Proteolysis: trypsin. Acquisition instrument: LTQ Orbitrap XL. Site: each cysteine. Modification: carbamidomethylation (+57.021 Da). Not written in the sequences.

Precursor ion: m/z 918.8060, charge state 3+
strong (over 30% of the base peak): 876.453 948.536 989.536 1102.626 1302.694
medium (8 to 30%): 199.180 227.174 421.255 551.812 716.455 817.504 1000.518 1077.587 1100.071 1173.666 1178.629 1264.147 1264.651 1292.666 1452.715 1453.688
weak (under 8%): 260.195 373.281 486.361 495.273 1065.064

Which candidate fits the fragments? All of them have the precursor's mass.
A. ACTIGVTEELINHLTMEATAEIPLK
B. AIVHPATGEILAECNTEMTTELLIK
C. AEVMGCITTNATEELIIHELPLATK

AIVHPATGEILAECNTEMTTELLIK, option B. b and y ions that find a matching peak: 1 for A, 18 for B and 0 for C.

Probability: 99%
Labelled peaks: 199.180 int(IL-CO); 227.174 int(IL); 260.195 y(2); 373.281 y(3); 421.255 b(4); 486.361 y(4); 495.273 b(10)²⁺; 551.812 b(11)²⁺; 716.455 y(6); 817.504 y(7); 876.453 b(9); 948.536 y(8); 989.536 b(10); 1077.587 y(9); 1102.626 b(11); 1173.666 b(12); 1178.629 y(10); 1292.666 y(11); 1302.694 b(13); 1452.715 y(12)